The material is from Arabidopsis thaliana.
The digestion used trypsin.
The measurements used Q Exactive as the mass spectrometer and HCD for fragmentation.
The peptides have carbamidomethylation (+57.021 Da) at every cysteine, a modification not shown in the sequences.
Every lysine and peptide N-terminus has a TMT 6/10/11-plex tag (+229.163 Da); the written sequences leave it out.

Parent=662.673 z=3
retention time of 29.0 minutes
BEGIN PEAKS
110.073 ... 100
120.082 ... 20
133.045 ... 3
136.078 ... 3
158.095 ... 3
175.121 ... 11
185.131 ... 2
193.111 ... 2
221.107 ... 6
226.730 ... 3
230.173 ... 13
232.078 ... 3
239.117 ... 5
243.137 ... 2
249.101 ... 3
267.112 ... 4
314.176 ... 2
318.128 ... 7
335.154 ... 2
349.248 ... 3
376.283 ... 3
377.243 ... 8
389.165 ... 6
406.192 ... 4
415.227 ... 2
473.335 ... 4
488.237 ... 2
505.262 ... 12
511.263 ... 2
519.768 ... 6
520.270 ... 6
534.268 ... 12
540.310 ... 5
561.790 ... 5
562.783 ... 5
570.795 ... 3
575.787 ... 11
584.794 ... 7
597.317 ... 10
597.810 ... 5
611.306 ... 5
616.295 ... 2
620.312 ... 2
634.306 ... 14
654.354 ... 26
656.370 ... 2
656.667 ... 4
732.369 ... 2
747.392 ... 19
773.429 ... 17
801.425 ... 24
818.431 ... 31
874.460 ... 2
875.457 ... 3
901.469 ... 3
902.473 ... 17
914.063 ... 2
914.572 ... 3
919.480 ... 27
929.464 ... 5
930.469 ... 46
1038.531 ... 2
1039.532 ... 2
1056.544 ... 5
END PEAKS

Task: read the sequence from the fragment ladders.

In neutral form, the 3+ precursor at m/z 662.673 has a mass of 1984.997 Da.

The y ladder begins at 19.018 (water plus a proton) and is read from the C-terminus:
y1 175.121: +156.103 = R
y2 335.154: +160.033 = C(+57.02)
y3 406.192: +71.038 = A
y4 505.262: +99.070 = V
y5 634.306: +129.044 = E
y6 747.392: +113.086 = L/I
y7 818.431: +71.039 = A
y8 919.480: +101.049 = T
y9 1056.544: +137.064 = H
Gap between the last y ion and the whole peptide (MH+): 929.46 = a gap, not read here

In the b series, reading runs from the N-terminus and begins at a proton (1.007):
b1 377.243: +376.236 = F with the terminal +229.16
b2 540.310: +163.067 = Y
b(n) 654.354: +114.044 = a gap consistent with N, or G + G
b(n) 801.425: +147.071 = F
b(n) 930.469: +129.044 = E

Partial sequence: FY(114.044 Da)FEHTALEVACR. Read L as L or I.

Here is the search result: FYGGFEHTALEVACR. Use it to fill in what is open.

114.044 Da is GG, whose residues add up to 114.043.
Calculated mass 1984.967 Da; observed 1984.997 Da.

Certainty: secure
Explained peaks:
- 110.073: imm H
- 120.082: imm F
- 133.045: imm C(cam)
- 136.078: imm Y
- 158.095: y(1)-17
- 175.121: y(1)
- 185.131: internal-AL
- 221.107: internal-HT-18
- 230.173: whole tag
- 232.078: internal-AC
- 239.117: internal-HT
- 243.137: internal-LE
- 249.101: internal-EH-18
- 267.112: internal-EH
- 314.176: internal-ALE
- 318.128: y(2)-17
- 335.154: y(2)
- 349.248: a(1)
- 377.243: b(1)
- 389.165: y(3)-17
- 406.192: y(3)
- 415.227: internal-TALE
- 488.237: y(4)-17
- 505.262: y(4)
- 519.768: y(9)-18^2+
- 520.270: y(9)-18^2+ isotope
- 534.268: b(7)^2+
- 540.310: b(2)
- 575.787: b(8)-18^2+
- 584.794: b(8)^2+
- 611.306: b(9)-18^2+
- 616.295: y(5)-18
- 620.312: b(9)^2+
- 634.306: y(5)
- 654.354: b(4)
- 656.667: precursor-18^3+
- 732.369: b(11)-18^2+
- 747.392: y(6)
- 773.429: a(5)
- 801.425: b(5)
- 818.431: y(7)
- 901.469: y(8)-18
- 902.473: a(6)
- 919.480: y(8)
- 930.469: b(6)
- 1038.531: y(9)-18
- 1039.532: y(9)-18 isotope
- 1056.544: y(9)